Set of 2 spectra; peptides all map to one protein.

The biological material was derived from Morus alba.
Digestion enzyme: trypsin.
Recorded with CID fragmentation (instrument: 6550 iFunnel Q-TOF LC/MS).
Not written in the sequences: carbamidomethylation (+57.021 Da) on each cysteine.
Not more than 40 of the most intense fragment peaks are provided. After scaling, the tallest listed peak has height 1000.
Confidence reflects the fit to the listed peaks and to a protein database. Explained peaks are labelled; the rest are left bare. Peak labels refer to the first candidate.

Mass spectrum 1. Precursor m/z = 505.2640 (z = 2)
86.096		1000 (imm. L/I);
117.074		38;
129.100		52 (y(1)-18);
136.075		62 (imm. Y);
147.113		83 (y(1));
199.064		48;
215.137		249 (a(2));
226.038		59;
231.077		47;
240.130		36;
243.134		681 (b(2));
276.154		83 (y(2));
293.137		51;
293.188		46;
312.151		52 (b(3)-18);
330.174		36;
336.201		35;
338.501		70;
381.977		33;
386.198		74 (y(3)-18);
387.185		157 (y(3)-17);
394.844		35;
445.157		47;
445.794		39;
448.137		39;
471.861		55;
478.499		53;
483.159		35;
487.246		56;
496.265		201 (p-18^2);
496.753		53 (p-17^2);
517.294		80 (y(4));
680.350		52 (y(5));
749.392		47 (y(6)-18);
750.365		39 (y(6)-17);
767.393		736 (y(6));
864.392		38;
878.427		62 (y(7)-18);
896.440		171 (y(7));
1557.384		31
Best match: IESYLQEK
Confidence in the match: 99%

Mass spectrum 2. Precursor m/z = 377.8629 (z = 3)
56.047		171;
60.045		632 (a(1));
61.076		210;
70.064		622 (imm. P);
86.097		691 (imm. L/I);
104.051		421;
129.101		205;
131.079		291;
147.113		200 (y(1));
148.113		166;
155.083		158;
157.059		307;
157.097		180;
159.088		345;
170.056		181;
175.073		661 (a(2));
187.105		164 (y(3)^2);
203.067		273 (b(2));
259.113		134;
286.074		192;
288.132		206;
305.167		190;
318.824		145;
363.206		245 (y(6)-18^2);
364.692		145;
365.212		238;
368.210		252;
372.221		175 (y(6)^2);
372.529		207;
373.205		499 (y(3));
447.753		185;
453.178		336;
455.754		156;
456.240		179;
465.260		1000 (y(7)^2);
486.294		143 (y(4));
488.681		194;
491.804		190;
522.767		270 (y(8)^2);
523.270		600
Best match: SDWEKLPEK
Confidence in the match: 99%

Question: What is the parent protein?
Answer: Inosine-5'-monophosphate dehydrogenase (L484_019247, W9RD41, Morus notabilis).

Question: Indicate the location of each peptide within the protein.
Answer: SDWEKLPEK (151-159), IESYLQEK (183-190).

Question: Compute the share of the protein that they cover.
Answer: Coverage by residue: 17 of 500 (3%).